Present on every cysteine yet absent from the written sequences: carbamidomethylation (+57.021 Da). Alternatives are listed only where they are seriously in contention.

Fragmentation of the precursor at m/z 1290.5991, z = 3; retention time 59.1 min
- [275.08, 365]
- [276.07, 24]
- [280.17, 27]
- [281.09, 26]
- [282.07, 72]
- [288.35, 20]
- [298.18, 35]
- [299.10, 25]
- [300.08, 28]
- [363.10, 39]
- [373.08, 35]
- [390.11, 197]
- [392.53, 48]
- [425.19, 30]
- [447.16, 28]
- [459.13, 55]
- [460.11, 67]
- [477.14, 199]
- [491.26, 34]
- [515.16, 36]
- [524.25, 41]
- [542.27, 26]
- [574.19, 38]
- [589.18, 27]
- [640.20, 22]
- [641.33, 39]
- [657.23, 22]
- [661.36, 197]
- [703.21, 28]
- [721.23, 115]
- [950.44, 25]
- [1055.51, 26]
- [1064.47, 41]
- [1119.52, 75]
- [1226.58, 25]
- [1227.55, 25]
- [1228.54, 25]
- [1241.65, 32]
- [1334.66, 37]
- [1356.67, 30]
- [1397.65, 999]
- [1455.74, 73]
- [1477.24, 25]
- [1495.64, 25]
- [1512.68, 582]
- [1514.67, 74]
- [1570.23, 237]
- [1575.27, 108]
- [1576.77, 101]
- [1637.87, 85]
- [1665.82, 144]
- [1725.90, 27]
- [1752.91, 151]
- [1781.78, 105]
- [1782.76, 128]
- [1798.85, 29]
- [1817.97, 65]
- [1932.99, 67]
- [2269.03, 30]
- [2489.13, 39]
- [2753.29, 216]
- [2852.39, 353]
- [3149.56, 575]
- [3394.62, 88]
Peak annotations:
491.26 → y5
661.36 → y7 +GL
950.44 → y9 +CE
1064.47 → y10 +N
1227.55 → y11 +Y
1397.65 → y13 +GI
1512.68 → y14 +D
1781.78 → y17 +PGD
1119.52 → y21 2+
1226.58 → y23 2+ +TI
2753.29 → y26 +STL
2852.39 → y27 +V
3149.56 → y30 +PTV
1575.27 → y30 2+
390.11 → b3 +NCD
477.14 → b4 +S
574.19 → b5 +P
721.23 → b6 +M[Oxidation]
1495.64 → y14-NH3
373.08 → b3-NH3
459.13 → b4-H2O
460.11 → b4-NH3
657.23 → b6-CH4SO
276.07 → internal-CD
280.17 → internal-PTV-H2O
298.18 → internal-PTV
363.10 → internal-CDS
447.16 → internal-DSPM[Oxidation]
542.27 → internal-PM[Oxidation]PTV
641.33 → internal-PM[Oxidation]PTVV
First choice: NCDSPM[Oxidation]PTVVSTLTISNVRPGDDGIYNCEGLSGATR
Probability: 0.90
Not ruled out: none in contention
Monoisotopic mass: 3868.7666 Da | Explained intensity: 66% | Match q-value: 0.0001 | Precursor neutral mass: 3868.775 Da | Order taken from the database: N1-D3, P7-V9, S11-L13, T14-I15, S16-R19, P20-D22, G24-I25, C28-E29, G30-L31, S32-R36

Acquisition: Sampled organism(s): Schistosoma mansoni. Recorded for this sample: material: esophageal fragment; time: adult, 45 days after mouse infection. Enzyme used for proteolysis: trypsin.